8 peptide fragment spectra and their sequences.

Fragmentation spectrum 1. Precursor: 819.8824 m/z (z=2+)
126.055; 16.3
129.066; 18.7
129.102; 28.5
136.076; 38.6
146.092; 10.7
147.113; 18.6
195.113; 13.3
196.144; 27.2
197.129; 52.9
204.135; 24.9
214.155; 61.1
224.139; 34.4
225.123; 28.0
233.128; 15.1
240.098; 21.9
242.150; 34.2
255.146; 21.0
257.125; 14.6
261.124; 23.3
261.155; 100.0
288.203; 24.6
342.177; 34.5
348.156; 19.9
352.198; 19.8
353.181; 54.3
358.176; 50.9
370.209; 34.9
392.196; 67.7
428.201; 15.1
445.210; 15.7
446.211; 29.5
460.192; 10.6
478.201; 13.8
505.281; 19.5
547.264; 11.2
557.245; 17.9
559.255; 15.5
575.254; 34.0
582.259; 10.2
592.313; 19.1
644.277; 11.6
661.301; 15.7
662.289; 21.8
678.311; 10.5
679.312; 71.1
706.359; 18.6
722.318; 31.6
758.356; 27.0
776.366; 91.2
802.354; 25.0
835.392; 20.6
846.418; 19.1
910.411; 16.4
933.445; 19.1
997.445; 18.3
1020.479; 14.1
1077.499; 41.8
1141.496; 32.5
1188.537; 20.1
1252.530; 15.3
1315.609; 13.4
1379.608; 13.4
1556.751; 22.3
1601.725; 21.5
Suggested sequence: QLQQGSSGM[Oxidation]NSLMGGK
Estimated confidence: 99%
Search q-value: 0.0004
Organism: Spodoptera frugiperda
Measured neutral mass: 1637.750 Da
Fragment ions: y1-H2O 129.10; y1 147.11; y2 204.14; a2 214.16; b2-H2O 224.14; b2-NH3 225.12; b2 242.15; y3 261.16; b3-H2O 352.20; b3-NH3 353.18; b3 370.21; y4 392.20; y5 505.28; y6 592.31; y7 706.36; y9-CH4SO 846.42; y9 910.41; y10-CH4SO 933.45; y10 997.45; y11-CH4SO 1020.48; y12-CH4SO 1077.50; y12 1141.50; y13-NH3 1252.53; y14-H2O 1379.61

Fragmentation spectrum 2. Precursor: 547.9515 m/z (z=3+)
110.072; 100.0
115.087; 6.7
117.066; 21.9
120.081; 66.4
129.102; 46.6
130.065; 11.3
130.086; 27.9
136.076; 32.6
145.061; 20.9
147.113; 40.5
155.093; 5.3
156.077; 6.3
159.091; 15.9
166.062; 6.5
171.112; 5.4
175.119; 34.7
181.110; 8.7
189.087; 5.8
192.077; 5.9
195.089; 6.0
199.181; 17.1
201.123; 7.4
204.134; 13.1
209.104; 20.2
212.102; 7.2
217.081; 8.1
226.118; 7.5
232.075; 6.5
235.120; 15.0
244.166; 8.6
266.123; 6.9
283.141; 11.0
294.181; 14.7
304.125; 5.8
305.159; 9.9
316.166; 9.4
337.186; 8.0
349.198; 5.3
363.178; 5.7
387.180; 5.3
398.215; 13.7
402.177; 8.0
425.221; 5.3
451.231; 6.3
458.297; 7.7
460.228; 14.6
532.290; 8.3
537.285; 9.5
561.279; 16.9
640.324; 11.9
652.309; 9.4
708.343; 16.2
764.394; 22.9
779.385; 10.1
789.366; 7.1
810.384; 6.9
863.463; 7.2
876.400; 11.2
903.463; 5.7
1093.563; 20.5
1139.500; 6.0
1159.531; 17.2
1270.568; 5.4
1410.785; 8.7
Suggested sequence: LIAHAEEVAFYGGHK
Estimated confidence: 90%
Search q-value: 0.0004
Measured neutral mass: 1640.833 Da
Fragment ions: Imm-H 110.07; Imm-F 120.08; y1-H2O 129.10; y1-NH3 130.09; Imm-Y 136.08; y1 147.11; internal-VA 171.11; internal-AH-CO 181.11; internal-GH 195.09; a2 199.18; internal-AH 209.10; y4 398.22; y5 561.28; y6 708.34; b7 764.39; y7 779.39; b8 863.46

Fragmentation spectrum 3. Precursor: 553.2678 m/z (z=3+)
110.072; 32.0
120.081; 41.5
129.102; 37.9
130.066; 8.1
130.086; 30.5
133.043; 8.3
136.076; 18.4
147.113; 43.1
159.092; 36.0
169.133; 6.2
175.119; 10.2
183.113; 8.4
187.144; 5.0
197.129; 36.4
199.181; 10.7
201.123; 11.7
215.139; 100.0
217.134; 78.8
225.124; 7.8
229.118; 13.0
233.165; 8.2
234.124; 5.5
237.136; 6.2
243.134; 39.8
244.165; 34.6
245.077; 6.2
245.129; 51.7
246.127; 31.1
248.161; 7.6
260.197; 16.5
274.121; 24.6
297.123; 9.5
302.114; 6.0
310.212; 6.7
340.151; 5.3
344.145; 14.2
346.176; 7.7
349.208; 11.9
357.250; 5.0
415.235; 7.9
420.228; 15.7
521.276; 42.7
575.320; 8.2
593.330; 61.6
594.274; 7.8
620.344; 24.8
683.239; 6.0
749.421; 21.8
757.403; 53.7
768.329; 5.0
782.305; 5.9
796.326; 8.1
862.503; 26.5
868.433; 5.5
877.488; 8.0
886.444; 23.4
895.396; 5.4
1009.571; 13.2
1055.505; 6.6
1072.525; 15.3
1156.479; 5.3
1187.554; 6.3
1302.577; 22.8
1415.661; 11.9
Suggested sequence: IELDDWEHVTC[Carbamidomethyl]LK
Estimated confidence: 99%
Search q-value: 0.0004
Measured neutral mass: 1656.782 Da
Fragment ions: Imm-H 110.07; y1-H2O 129.10; y1-NH3 130.09; Imm-C(cam) 133.04; y1 147.11; Imm-W 159.09; internal-VT-H2O 183.11; internal-VT 201.12; a2 215.14; b2-H2O 225.12; internal-LD 229.12; internal-HV 237.14; b2 243.13; internal-C[Carbamidomethyl]L-CO 246.13; y2 260.20; internal-C[Carbamidomethyl]L 274.12; internal-DW 302.11; internal-LDD 344.15; y3 420.23; y4 521.28; y9++ 594.27; y5 620.34; y6 757.40; y7-H2O 868.43; y7 886.44; y8-NH3 1055.51; y8 1072.53; y9 1187.55; y10 1302.58; y11 1415.66

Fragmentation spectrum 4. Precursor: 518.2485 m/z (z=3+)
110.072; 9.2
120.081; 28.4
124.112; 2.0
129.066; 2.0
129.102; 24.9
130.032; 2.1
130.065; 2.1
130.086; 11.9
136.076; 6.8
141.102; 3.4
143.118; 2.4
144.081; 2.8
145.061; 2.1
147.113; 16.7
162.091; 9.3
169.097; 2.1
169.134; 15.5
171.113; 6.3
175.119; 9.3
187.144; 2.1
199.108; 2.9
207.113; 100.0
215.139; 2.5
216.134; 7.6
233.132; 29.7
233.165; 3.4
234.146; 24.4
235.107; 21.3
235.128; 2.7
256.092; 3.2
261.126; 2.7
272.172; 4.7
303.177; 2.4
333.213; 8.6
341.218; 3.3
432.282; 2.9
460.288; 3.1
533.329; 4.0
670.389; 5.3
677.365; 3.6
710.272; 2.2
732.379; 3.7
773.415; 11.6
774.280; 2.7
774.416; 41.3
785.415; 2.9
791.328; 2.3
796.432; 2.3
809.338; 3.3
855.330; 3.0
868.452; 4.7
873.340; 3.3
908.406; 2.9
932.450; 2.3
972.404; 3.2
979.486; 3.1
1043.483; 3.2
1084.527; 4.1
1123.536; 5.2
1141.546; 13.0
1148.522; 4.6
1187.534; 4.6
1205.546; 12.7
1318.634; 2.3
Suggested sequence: SFIGSEM[Oxidation]DHTVVSK
Estimated confidence: 99%
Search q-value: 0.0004
Measured neutral mass: 1551.724 Da
Fragment ions: Imm-H 110.07; Imm-F 120.08; y1-H2O 129.10; y1-NH3 130.09; internal-IG-CO 143.12; internal-GS 145.06; y1 147.11; internal-IG 171.11; a2 207.11; y2-H2O 216.13; y2 234.15; b2 235.11; y3 333.21; y4 432.28; y5 533.33; y6 670.39; y7 785.42; y8-CH4SO 868.45; y8 932.45; y9-H2O 1043.48; y10-CH4SO 1084.53; y11-CH4SO 1141.55; y10 1148.52; y11-H2O 1187.53; y11 1205.55; y12 1318.63

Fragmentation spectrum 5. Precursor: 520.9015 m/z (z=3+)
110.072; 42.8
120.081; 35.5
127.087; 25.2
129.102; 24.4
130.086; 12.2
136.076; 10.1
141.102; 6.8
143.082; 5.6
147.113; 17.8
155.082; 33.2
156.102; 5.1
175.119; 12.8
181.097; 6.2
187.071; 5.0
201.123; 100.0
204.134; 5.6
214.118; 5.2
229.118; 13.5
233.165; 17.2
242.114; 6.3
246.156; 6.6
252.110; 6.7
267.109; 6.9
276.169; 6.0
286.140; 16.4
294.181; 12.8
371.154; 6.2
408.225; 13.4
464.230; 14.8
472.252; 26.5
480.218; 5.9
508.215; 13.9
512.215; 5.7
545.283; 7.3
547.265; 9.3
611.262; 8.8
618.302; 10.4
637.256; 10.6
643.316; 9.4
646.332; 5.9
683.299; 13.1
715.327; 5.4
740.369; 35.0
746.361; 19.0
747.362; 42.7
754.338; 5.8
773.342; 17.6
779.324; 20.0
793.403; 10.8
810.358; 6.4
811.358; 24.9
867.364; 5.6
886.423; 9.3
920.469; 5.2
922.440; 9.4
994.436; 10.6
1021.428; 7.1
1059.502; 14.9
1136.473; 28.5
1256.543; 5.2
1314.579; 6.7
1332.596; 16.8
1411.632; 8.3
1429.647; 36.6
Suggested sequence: MPGSEHEFTHNFK
Estimated confidence: 99%
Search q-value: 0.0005
Measured neutral mass: 1559.683 Da
Fragment ions: Imm-H 110.07; Imm-F 120.08; y1-H2O 129.10; y1-NH3 130.09; y1 147.11; internal-PGS 242.11; y2-H2O 276.17; y2 294.18; internal-PGSE 371.15; y3 408.23; internal-PGSEH 508.22; y4 545.28; internal-PGSEHE 637.26; y5 646.33; y12++ 715.33; y6 793.40; y7 922.44; y8 1059.50; y11-H2O 1314.58; y11 1332.60; y12-H2O 1411.63; y12 1429.65

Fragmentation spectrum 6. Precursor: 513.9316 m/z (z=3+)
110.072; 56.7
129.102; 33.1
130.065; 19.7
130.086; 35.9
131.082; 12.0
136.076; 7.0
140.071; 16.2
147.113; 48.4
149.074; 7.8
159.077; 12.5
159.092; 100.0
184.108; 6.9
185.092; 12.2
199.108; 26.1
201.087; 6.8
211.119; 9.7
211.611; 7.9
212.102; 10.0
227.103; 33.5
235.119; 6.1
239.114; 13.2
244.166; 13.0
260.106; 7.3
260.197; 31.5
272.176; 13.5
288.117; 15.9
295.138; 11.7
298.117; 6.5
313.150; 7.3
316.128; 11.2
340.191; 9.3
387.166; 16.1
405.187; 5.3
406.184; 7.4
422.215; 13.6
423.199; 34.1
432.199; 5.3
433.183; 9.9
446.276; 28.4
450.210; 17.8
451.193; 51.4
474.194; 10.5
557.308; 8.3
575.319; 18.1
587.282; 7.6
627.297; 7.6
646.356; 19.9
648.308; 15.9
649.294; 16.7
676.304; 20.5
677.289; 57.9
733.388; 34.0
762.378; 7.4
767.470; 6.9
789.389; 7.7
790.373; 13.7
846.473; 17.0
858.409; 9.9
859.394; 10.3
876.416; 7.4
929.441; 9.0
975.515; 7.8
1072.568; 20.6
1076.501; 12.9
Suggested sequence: QTTHPELSAEWLK
Estimated confidence: 99%
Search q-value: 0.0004
Organism: Spodoptera frugiperda
Measured neutral mass: 1538.773 Da
Fragment ions: Imm-H 110.07; y1-H2O 129.10; y1-NH3 130.09; internal-SA-CO 131.08; y1 147.11; internal-SA 159.08; Imm-W 159.09; internal-PE-CO 199.11; internal-AE 201.09; internal-TH-CO 211.12; b2-H2O 212.10; internal-PE 227.10; internal-HP 235.12; internal-TH 239.11; y2 260.20; internal-SAE 288.12; internal-EW-H2O 298.12; b3-H2O 313.15; internal-EW 316.13; internal-AEW 387.17; y3 446.28; b4-H2O 450.21; b4-NH3 451.19; y4-H2O 557.31; y4 575.32; internal-PELSAE 627.30; y5 646.36; b6-H2O 676.30; b6-NH3 677.29; y6 733.39; b7-H2O 789.39; b7-NH3 790.37; y7 846.47; b8-H2O 876.42; y8 975.52; y9 1072.57; b10-H2O 1076.50

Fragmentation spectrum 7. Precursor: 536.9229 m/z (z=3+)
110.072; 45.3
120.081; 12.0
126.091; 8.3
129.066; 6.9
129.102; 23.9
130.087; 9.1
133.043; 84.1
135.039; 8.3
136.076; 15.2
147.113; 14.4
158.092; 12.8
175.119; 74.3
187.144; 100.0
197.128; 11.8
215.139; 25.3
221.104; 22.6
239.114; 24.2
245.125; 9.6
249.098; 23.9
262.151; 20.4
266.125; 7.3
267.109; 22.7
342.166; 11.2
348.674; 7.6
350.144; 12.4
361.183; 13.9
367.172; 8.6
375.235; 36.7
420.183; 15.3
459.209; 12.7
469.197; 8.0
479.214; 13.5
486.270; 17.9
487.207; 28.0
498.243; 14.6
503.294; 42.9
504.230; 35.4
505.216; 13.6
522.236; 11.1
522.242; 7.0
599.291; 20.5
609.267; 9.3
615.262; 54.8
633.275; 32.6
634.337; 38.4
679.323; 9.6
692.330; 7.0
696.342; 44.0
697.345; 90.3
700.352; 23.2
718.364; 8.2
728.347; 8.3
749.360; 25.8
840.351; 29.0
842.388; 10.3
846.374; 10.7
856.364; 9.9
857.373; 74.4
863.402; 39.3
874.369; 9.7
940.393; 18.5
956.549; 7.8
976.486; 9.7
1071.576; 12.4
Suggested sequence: EHTHQINDMQLSR
Estimated confidence: 99%
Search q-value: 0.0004
Measured neutral mass: 1607.747 Da
Fragment ions: Imm-H 110.07; y1-NH3 158.09; y1 175.12; a2 239.11; y2-NH3 245.13; b2-H2O 249.10; y2 262.15; internal-HQ 266.13; b2 267.11; b3-H2O 350.14; internal-THQ 367.17; y3 375.24; b8-H2O++ 479.21; y4-NH3 486.27; b4-H2O 487.21; y4 503.29; internal-HTHQ 504.23; b4 505.22; b5-H2O 615.26; b5 633.28; y5 634.34; b6-H2O 728.35; y6 749.36; b7-H2O 842.39; y7-NH3 846.37; y7 863.40; y8 976.49

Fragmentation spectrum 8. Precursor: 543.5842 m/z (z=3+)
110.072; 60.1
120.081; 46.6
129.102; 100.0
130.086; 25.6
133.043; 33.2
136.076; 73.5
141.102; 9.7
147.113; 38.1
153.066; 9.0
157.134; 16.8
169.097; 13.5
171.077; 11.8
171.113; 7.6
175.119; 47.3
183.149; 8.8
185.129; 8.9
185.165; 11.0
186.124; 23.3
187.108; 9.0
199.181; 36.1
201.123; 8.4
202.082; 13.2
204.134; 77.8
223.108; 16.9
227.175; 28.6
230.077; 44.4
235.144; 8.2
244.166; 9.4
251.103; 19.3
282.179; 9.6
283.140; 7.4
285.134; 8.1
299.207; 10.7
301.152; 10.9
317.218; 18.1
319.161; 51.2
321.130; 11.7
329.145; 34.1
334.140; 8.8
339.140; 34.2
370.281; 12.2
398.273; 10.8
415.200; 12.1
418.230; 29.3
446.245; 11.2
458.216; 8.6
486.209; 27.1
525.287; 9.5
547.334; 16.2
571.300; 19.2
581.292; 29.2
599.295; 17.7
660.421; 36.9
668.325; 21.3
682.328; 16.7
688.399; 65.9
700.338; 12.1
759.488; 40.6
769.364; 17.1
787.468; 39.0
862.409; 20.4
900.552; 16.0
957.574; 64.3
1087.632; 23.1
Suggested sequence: SNHFLTC[Carbamidomethyl]TSYVDGK
Estimated confidence: 99%
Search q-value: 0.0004
Organism: Spodoptera frugiperda
Measured neutral mass: 1627.731 Da
Fragment ions: Imm-H 110.07; Imm-F 120.08; y1-H2O 129.10; y1-NH3 130.09; Imm-C(cam) 133.04; Imm-Y 136.08; y1 147.11; y2-H2O 186.12; y2-NH3 187.11; b2 202.08; y2 204.13; y3-H2O 301.15; y3 319.16; b3-H2O 321.13; b3 339.14; y4 418.23; a4 458.22; b4 486.21; a5 571.30; y5 581.29; b5 599.30; y6 668.33; b6-H2O 682.33; b6 700.34; y7 769.36

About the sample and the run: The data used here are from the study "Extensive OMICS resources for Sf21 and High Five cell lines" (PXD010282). The study covers Spodoptera frugiperda and Trichoplusia ni. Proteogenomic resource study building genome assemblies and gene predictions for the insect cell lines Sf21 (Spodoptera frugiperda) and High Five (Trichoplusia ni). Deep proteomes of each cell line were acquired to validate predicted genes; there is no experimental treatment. The proteins underwent trypsin digestion. These are deconvoluted peaks, so an ion of higher charge, the precursor included, can appear at its 1+ m/z.